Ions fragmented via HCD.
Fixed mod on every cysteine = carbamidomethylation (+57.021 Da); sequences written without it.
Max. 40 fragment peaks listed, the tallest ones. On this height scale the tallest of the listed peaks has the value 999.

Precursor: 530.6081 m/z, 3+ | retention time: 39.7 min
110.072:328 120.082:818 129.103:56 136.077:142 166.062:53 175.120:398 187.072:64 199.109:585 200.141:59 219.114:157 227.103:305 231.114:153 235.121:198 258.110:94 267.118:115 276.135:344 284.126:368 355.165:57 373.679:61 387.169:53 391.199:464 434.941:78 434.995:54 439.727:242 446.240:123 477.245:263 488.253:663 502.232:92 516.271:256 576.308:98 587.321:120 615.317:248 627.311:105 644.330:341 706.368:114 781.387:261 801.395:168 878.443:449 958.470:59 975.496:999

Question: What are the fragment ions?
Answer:
y1 +R 175.120
y4 +GFH 516.271
y5 +Q 644.330
y6 +H 781.387
y6^2 391.199
y7 +P 878.443
y7^2 439.727
y8 +P 975.496
y8^2 488.253
b2 +PE 227.103
b3 +G 284.126
b4 +A 355.165
b5 +F 502.232
b6 +L 615.317
y8-NH3 958.470
a2 199.109
a6 587.321
internal-EG 187.072
internal-AF 219.114
internal-PH 235.121
internal-EGA 258.110
internal-GAF 276.135
Imm-H 110.072
Imm-F 120.082

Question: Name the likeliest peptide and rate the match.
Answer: PEGAFLPPHQGFHR - confident

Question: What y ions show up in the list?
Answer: y1, y4, y5, y6, y7 and y8.

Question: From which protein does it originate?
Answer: Arylsulfatase A (ARSA, P15289), residues 130 to 143.

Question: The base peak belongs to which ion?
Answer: The peak at m/z 975.496 is y8: the last 8 residues (PPHQGFHR), charge 1+.